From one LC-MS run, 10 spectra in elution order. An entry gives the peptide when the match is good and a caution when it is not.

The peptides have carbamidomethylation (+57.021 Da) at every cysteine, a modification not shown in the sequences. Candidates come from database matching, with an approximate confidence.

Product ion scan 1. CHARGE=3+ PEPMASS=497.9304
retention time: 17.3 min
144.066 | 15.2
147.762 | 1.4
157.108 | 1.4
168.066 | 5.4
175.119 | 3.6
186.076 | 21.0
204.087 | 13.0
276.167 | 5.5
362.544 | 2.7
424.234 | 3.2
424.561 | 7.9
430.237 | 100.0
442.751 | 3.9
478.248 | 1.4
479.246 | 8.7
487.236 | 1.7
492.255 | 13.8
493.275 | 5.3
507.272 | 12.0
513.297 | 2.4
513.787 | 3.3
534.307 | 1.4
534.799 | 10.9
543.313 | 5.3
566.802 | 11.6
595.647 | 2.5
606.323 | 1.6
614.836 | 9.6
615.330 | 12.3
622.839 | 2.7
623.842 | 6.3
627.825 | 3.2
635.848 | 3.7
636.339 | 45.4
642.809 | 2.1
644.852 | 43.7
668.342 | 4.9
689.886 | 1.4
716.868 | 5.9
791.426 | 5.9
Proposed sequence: RIS[HexNAc]PARET[HexNAc]R - very low
Observed mass: 1490.769 Da
Labelled peaks:
144.066 | 15.2 (?)
147.762 | 1.4 (?)
157.108 | 1.4 (y1-H2O)
168.066 | 5.4 (?)
175.119 | 3.6 (y1)
186.076 | 21.0 (?)
204.087 | 13.0 (?)
276.167 | 5.5 (?)
362.544 | 2.7 (?)
424.234 | 3.2 (?)
424.561 | 7.9 (?)
430.237 | 100.0 (?)
442.751 | 3.9 (b6^2)
478.248 | 1.4 (?)
479.246 | 8.7 (y2)
487.236 | 1.7 (?)
492.255 | 13.8 (precursor-NH3^3)
493.275 | 5.3 (?)
507.272 | 12.0 (b7^2)
513.297 | 2.4 (?)
513.787 | 3.3 (?)
534.307 | 1.4 (?)
534.799 | 10.9 (?)
543.313 | 5.3 (?)
566.802 | 11.6 (?)
595.647 | 2.5 (?)
606.323 | 1.6 (?)
614.836 | 9.6 (?)
615.330 | 12.3 (?)
622.839 | 2.7 (?)
623.842 | 6.3 (?)
627.825 | 3.2 (?)
635.848 | 3.7 (?)
636.339 | 45.4 (?)
642.809 | 2.1 (?)
644.852 | 43.7 (?)
668.342 | 4.9 (y8^2)
689.886 | 1.4 (?)
716.868 | 5.9 (?)
791.426 | 5.9 (?)

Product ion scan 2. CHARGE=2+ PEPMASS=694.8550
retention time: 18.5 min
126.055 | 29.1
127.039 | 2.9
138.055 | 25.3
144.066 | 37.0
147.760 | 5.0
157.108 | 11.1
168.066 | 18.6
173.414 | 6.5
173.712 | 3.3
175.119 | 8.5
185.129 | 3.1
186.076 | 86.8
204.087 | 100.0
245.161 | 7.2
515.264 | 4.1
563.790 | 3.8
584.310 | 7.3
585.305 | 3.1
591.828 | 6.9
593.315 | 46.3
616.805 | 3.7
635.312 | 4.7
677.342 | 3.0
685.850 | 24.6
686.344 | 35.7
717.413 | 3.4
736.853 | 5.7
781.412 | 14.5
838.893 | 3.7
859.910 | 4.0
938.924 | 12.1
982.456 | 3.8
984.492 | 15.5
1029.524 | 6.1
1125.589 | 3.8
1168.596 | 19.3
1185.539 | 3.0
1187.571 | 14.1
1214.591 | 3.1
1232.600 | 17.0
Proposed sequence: unassigned
Observed mass: 1387.695 Da

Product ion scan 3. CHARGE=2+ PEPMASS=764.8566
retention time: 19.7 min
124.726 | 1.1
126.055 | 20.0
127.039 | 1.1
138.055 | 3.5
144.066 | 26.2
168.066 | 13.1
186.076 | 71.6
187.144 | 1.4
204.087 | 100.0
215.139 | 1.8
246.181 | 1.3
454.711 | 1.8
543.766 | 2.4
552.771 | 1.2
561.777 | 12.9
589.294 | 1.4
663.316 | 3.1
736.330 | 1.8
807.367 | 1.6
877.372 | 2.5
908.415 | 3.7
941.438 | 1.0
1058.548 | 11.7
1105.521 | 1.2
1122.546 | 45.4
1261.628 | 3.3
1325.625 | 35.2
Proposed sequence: unidentified
Observed mass: 1527.699 Da

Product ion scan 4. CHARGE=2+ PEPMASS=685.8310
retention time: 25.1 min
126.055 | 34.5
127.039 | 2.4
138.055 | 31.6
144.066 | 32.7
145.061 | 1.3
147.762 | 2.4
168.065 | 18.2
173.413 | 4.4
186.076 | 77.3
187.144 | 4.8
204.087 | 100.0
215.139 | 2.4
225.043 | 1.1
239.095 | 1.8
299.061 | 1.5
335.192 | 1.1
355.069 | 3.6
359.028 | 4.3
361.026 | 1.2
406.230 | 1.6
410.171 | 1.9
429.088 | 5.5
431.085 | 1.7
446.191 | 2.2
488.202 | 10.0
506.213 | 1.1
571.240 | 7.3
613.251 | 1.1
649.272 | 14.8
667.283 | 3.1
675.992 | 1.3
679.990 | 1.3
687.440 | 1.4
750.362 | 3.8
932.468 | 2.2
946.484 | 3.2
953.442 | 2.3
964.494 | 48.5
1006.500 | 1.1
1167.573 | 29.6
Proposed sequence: T[HexNAc]LT[HexNAc]NEASTK - very low; else TLT[HexNAc]N[HexNAc]EASTK - very low
The peaks do not settle the modification site.
Observed mass: 1369.647 Da
Labelled peaks (best match):
126.055 | 34.5 (?)
127.039 | 2.4 (?)
138.055 | 31.6 (?)
144.066 | 32.7 (?)
145.061 | 1.3 (?)
147.762 | 2.4 (?)
168.065 | 18.2 (?)
173.413 | 4.4 (?)
186.076 | 77.3 (?)
187.144 | 4.8 (?)
204.087 | 100.0 (?)
215.139 | 2.4 (?)
225.043 | 1.1 (?)
239.095 | 1.8 (?)
299.061 | 1.5 (?)
335.192 | 1.1 (y3)
355.069 | 3.6 (?)
359.028 | 4.3 (?)
361.026 | 1.2 (?)
406.230 | 1.6 (y4)
410.171 | 1.9 (?)
429.088 | 5.5 (?)
431.085 | 1.7 (?)
446.191 | 2.2 (?)
488.202 | 10.0 (?)
506.213 | 1.1 (?)
571.240 | 7.3 (?)
613.251 | 1.1 (?)
649.272 | 14.8 (?)
667.283 | 3.1 (?)
675.992 | 1.3 (?)
679.990 | 1.3 (?)
687.440 | 1.4 (?)
750.362 | 3.8 (?)
932.468 | 2.2 (?)
946.484 | 3.2 (?)
953.442 | 2.3 (y7)
964.494 | 48.5 (?)
1006.500 | 1.1 (?)
1167.573 | 29.6 (?)

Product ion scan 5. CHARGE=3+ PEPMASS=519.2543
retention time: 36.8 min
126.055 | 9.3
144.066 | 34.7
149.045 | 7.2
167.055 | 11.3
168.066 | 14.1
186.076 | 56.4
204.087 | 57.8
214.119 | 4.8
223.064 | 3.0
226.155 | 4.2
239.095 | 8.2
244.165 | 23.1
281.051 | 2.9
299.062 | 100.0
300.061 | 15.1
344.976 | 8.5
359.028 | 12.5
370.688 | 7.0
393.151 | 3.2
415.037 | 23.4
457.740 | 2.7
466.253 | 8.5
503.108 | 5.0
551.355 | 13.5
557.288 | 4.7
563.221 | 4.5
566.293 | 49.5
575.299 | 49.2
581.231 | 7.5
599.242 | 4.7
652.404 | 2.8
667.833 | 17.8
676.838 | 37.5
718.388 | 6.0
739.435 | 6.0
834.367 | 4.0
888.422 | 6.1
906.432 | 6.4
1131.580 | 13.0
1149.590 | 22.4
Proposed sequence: ESGHS[HexNAc]T[HexNAc]PPLPK - very low; else ES[HexNAc]GHS[HexNAc]TPPLPK - very low
The peaks do not settle the modification site.
Observed mass: 1554.741 Da
Labelled peaks (best match):
126.055 | 9.3 (?)
144.066 | 34.7 (?)
149.045 | 7.2 (?)
167.055 | 11.3 (?)
168.066 | 14.1 (?)
186.076 | 56.4 (?)
204.087 | 57.8 (?)
214.119 | 4.8 (?)
223.064 | 3.0 (?)
226.155 | 4.2 (y2-H2O)
239.095 | 8.2 (?)
244.165 | 23.1 (y2)
281.051 | 2.9 (?)
299.062 | 100.0 (?)
300.061 | 15.1 (?)
344.976 | 8.5 (?)
359.028 | 12.5 (?)
370.688 | 7.0 (?)
393.151 | 3.2 (b4-H2O)
415.037 | 23.4 (?)
457.740 | 2.7 (?)
466.253 | 8.5 (?)
503.108 | 5.0 (?)
551.355 | 13.5 (y5)
557.288 | 4.7 (?)
563.221 | 4.5 (?)
566.293 | 49.5 (?)
575.299 | 49.2 (?)
581.231 | 7.5 (?)
599.242 | 4.7 (?)
652.404 | 2.8 (?)
667.833 | 17.8 (?)
676.838 | 37.5 (?)
718.388 | 6.0 (?)
739.435 | 6.0 (?)
834.367 | 4.0 (?)
888.422 | 6.1 (?)
906.432 | 6.4 (?)
1131.580 | 13.0 (?)
1149.590 | 22.4 (?)

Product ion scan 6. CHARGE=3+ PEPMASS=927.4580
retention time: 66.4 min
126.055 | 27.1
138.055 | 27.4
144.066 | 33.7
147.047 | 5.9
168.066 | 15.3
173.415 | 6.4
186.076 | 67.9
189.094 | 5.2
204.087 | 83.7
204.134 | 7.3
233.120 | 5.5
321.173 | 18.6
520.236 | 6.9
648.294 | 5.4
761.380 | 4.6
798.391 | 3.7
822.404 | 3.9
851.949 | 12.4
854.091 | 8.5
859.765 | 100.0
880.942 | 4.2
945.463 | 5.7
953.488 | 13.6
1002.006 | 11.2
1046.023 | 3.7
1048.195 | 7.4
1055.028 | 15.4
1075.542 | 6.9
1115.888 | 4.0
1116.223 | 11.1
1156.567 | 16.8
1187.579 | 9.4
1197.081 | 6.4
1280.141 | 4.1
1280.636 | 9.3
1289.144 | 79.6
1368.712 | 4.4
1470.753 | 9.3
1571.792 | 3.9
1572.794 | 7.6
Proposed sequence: unidentified
Observed mass: 2779.352 Da

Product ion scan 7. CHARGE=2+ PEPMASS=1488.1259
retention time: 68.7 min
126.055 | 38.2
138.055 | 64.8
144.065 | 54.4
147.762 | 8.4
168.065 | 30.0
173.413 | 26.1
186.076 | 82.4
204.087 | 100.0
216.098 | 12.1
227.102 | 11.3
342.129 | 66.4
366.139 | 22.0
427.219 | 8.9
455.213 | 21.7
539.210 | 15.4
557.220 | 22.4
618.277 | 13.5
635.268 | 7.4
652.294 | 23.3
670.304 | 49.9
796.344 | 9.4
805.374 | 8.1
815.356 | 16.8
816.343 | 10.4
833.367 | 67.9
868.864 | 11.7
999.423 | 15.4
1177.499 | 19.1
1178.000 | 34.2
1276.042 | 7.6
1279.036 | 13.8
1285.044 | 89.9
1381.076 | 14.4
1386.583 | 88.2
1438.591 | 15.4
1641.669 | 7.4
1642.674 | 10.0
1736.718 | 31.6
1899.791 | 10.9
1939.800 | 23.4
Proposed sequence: unassigned
Observed mass: 2974.237 Da

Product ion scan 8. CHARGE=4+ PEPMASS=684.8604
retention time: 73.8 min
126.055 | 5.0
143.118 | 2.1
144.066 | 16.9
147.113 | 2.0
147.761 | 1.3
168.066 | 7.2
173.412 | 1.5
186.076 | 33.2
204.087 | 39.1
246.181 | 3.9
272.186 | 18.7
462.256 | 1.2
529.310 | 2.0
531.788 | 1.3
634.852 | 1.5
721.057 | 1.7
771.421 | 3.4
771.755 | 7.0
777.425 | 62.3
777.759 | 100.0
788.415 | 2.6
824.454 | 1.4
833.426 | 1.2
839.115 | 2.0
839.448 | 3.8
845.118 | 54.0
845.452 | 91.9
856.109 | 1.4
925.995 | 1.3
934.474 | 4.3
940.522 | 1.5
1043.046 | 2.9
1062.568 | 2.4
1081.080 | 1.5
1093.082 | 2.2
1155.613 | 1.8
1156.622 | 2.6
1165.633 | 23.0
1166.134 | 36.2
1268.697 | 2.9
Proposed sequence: not identified
Observed mass: 2735.412 Da

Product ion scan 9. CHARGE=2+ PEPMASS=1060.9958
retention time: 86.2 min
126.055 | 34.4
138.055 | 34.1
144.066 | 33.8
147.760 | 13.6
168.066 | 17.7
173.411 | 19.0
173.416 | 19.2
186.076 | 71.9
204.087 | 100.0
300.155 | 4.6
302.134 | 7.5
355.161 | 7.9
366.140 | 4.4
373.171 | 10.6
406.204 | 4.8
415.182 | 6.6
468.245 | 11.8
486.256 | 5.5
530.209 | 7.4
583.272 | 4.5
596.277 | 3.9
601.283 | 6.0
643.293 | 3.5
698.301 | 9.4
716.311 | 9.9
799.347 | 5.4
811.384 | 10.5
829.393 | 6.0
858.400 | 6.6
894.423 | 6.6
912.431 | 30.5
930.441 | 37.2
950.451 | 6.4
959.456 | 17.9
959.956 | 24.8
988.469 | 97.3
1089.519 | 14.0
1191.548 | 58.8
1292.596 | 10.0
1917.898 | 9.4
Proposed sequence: SVDALDDLTPPST[HexNAc]AESGSR - very low; else SVDALDDLTPPS[HexNAc]TAESGSR - very low
The peaks do not settle the modification site.
Observed mass: 2119.977 Da
Labelled peaks (best match):
126.055 | 34.4 (?)
138.055 | 34.1 (?)
144.066 | 33.8 (?)
147.760 | 13.6 (?)
168.066 | 17.7 (?)
173.411 | 19.0 (?)
173.416 | 19.2 (?)
186.076 | 71.9 (?)
204.087 | 100.0 (?)
300.155 | 4.6 (internal DAL)
302.134 | 7.5 (b3)
355.161 | 7.9 (b4-H2O)
366.140 | 4.4 (?)
373.171 | 10.6 (b4)
406.204 | 4.8 (y4)
415.182 | 6.6 (internal DALD)
468.245 | 11.8 (b5-H2O)
486.256 | 5.5 (b5)
530.209 | 7.4 (?)
583.272 | 4.5 (b6-H2O)
596.277 | 3.9 (y10^2)
601.283 | 6.0 (b6)
643.293 | 3.5 (?)
698.301 | 9.4 (b7-H2O)
716.311 | 9.9 (b7)
799.347 | 5.4 (?)
811.384 | 10.5 (b8-H2O)
829.393 | 6.0 (b8)
858.400 | 6.6 (?)
894.423 | 6.6 (?)
912.431 | 30.5 (b9-H2O)
930.441 | 37.2 (b9)
950.451 | 6.4 (?)
959.456 | 17.9 (?)
959.956 | 24.8 (?)
988.469 | 97.3 (?)
1089.519 | 14.0 (?)
1191.548 | 58.8 (y10)
1292.596 | 10.0 (y11)
1917.898 | 9.4 (?)

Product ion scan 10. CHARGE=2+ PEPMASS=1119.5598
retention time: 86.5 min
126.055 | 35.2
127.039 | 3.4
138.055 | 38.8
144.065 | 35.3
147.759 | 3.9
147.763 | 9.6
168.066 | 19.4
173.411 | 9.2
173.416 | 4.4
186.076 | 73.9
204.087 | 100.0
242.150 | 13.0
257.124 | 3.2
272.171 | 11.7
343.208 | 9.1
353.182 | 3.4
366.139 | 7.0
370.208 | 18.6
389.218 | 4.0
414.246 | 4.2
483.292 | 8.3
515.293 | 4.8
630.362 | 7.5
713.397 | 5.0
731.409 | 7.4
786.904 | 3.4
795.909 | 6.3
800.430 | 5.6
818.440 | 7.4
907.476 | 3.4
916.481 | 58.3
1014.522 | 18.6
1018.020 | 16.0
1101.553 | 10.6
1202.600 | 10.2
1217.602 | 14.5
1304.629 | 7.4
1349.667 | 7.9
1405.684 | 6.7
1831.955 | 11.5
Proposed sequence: IQQLFTSPES[HexNAc]S[HexNAc]VTAAPR - very low; else IQQLFTS[HexNAc]PESS[HexNAc]VTAAPR - very low; else IQQLFTS[HexNAc]PES[HexNAc]SVTAAPR - very low; else IQQLFT[HexNAc]SPESS[HexNAc]VTAAPR - very low
The peaks do not settle the modification site.
Observed mass: 2237.105 Da
Labelled peaks (best match):
126.055 | 35.2 (?)
127.039 | 3.4 (?)
138.055 | 38.8 (?)
144.065 | 35.3 (?)
147.759 | 3.9 (?)
147.763 | 9.6 (?)
168.066 | 19.4 (?)
173.411 | 9.2 (?)
173.416 | 4.4 (?)
186.076 | 73.9 (?)
204.087 | 100.0 (?)
242.150 | 13.0 (b2)
257.124 | 3.2 (?)
272.171 | 11.7 (y2)
343.208 | 9.1 (y3)
353.182 | 3.4 (b3-NH3)
366.139 | 7.0 (?)
370.208 | 18.6 (b3)
389.218 | 4.0 (?)
414.246 | 4.2 (y4)
483.292 | 8.3 (b4)
515.293 | 4.8 (y5)
630.362 | 7.5 (b5)
713.397 | 5.0 (b6-H2O)
731.409 | 7.4 (b6)
786.904 | 3.4 (?)
795.909 | 6.3 (?)
800.430 | 5.6 (b7-H2O)
818.440 | 7.4 (b7)
907.476 | 3.4 (?)
916.481 | 58.3 (?)
1014.522 | 18.6 (?)
1018.020 | 16.0 (?)
1101.553 | 10.6 (?)
1202.600 | 10.2 (?)
1217.602 | 14.5 (?)
1304.629 | 7.4 (?)
1349.667 | 7.9 (?)
1405.684 | 6.7 (?)
1831.955 | 11.5 (?)

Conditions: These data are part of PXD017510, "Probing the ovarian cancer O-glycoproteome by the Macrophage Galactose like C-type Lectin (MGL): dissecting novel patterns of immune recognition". Organism(s): Homo sapiens. Sample details: strain: OVCAR-3; material: total cell lysate; genotype: COSMC knockout (SimpleCell); medium: RPMI 1640 with 10% fetal calf serum; health: ovarian cancer; extract: VVA lectin weak affinity chromatography Tn-glycopeptide enrichment. Enzyme: trypsin. Tandem mass spectra were obtained on Orbitrap Fusion by means of HCD fragmentation.